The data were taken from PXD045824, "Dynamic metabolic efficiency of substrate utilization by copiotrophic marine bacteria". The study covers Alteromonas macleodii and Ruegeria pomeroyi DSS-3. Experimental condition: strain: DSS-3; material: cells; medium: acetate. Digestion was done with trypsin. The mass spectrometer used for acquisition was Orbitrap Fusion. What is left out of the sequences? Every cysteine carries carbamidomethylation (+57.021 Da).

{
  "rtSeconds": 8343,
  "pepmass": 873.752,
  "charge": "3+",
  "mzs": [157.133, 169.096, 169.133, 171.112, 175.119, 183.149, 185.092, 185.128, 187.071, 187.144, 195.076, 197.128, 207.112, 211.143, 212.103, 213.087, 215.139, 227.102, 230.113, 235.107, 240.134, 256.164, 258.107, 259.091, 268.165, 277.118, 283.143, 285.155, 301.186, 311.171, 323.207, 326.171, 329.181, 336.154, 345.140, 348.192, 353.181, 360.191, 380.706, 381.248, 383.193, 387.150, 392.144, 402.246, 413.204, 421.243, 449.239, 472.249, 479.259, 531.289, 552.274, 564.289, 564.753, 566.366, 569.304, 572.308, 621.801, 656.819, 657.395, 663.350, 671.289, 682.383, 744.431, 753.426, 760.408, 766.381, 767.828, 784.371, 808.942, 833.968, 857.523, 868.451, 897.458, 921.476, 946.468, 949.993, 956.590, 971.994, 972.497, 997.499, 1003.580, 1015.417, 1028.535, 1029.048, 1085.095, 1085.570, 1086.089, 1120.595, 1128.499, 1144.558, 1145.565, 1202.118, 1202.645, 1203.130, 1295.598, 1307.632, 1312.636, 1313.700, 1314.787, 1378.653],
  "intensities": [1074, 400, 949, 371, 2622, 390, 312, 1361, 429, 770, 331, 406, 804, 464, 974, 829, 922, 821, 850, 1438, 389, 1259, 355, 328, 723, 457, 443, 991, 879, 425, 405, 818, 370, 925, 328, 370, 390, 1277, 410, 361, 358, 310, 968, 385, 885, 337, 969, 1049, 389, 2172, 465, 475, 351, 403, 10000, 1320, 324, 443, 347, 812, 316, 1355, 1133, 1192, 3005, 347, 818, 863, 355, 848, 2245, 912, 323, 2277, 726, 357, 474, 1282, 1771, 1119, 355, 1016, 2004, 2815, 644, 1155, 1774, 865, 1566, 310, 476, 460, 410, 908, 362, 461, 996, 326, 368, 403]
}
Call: TQDPLSDEELIAYFEDALPPAER
Assignment confidence: 0.99
Bond coverage: 14 of 22; Protein match: Sigma factor regulator PrtR, putative (SPO3126, Q5LNS7); Residues: 2-24; Organism: Ruegeria pomeroyi; Measured neutral mass: 2618.234 Da
Assignments:
mz,ion
175.119,y1
212.103,b2-18
213.087,b2-17
230.113,b2
285.155,y5^2
326.171,int(DPL)
345.140,b3
348.192,int(IAY)
392.144,int(FED)
413.204,int(DPLS)
472.249,y4
552.274,y5-17
569.304,y5
671.289,int(PLSDEE)
682.383,y6
753.426,y7
868.451,y8
997.499,y9
1015.417,b9
1128.499,b10
1144.558,y10
1295.598,b12-17
1307.632,y11
1312.636,b12
1378.653,y12